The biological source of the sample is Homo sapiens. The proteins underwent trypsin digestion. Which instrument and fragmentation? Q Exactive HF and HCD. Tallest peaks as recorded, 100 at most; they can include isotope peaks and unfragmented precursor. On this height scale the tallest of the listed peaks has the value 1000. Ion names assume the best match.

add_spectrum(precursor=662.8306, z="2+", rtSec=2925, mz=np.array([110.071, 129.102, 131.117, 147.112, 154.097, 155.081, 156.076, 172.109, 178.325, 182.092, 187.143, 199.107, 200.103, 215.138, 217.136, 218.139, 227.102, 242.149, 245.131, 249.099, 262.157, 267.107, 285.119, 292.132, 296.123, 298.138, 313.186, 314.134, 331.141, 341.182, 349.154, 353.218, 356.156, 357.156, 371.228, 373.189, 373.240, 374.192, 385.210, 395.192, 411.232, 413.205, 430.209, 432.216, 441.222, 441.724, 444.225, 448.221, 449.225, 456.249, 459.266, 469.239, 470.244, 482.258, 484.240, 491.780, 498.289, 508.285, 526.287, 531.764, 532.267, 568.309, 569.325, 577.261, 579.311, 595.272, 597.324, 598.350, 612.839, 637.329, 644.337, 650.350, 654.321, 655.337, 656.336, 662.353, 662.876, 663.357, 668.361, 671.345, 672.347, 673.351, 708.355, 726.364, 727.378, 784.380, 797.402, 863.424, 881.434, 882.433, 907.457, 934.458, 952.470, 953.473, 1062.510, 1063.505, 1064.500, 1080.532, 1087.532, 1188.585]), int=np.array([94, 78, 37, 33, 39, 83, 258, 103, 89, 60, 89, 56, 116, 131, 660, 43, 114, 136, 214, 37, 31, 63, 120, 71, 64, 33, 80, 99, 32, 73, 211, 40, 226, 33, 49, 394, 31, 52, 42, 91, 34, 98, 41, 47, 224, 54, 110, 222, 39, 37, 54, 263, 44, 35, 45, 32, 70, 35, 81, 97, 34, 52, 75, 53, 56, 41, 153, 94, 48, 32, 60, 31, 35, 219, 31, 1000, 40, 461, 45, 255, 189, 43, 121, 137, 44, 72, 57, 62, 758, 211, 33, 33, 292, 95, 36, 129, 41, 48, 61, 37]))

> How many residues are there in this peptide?
12 residues long.

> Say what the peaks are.
ion	m/z
y_1 +H	156.076
y_2 +E	285.119
y_3 +A	356.156
y_4 +L	469.239
y_5 +V	568.309
y_6 +S	655.337
y_7 +E	784.380
y_8 +P	881.434
y_8++	441.222
y_9 +A	952.470
y_10 +Q	1080.532
b_2 +ML	245.131
b_3 +Q	373.189
b_4 +A	444.225
y_2-H2O	267.107
y_6-H2O	637.329
y_8-H2O	863.424
y_8-H2O++	432.216
y_9-H2O	934.458
y_10-H2O	1062.510
y_10-NH3	1063.505
y_10-H2O++	531.764
a_2	217.136
precursor-NH3++	654.321
int(QA-CO)	172.109
int(PE-CO)	199.107
int(QA)	200.103
int(PE)	227.102
int(LQ)	242.149
int(PES-H2O)	296.123
int(APE)	298.138
int(LQA)	313.186
int(PES)	314.134
int(SVLA)	371.228
int(PESV)	413.205
int(PESVL)	526.287
int(PESVLA)	597.324
immonium H	110.071
a_2 13C	218.139
b_3 13C	374.192
y_8++ 13C	441.724
y_4 13C	470.244
y_10-H2O++ 13C	532.267
y_6 13C	656.336
y_8 13C	882.433
y_9 13C	953.473
y_10-NH3 13C	1064.500

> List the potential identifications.
MLQAPESVLAEH, 99%

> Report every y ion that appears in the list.
y1, y2, y3, y4, y5, y6, y7, y8, y9 and y10.